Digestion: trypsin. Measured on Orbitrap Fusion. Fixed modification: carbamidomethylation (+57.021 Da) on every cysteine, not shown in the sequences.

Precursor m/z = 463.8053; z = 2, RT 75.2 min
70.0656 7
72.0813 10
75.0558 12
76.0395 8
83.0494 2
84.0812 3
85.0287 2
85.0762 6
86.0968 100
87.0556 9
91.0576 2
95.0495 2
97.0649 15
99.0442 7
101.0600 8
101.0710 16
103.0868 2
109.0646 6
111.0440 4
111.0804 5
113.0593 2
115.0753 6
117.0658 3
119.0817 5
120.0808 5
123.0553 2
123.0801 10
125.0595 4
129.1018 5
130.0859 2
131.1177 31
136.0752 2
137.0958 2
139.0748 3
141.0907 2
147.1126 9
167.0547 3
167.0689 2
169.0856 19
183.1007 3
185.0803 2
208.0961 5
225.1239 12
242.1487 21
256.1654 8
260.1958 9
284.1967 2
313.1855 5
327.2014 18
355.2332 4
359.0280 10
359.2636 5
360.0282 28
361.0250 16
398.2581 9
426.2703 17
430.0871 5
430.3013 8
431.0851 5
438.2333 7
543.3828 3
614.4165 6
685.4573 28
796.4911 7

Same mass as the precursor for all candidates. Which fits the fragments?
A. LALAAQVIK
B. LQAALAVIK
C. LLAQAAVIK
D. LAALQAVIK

Result: B, LQAALAVIK.

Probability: 99%
Fragment ions: 147.1126 [y1 +K], 260.1958 [y2 +I], 359.2636 [y3 +V], 430.3013 [y4 +A], 543.3828 [y5 +L], 614.4165 [y6 +A], 685.4573 [y7 +A], 242.1487 [b2 +LQ], 313.1855 [b3 +A], 129.1018 [y1-H2O], 130.0859 [y1-NH3], 796.4911 [y8-NH3], 225.1239 [b2-NH3], 256.1654 [internal AAL], 284.1967 [internal LAV], 327.2014 [internal AALA], 355.2332 [internal ALAV], 72.0813 [Imm-V], 84.0812 [Imm-K-NH3], 86.0968 [Imm-L/I], 101.0710 [Imm-Q]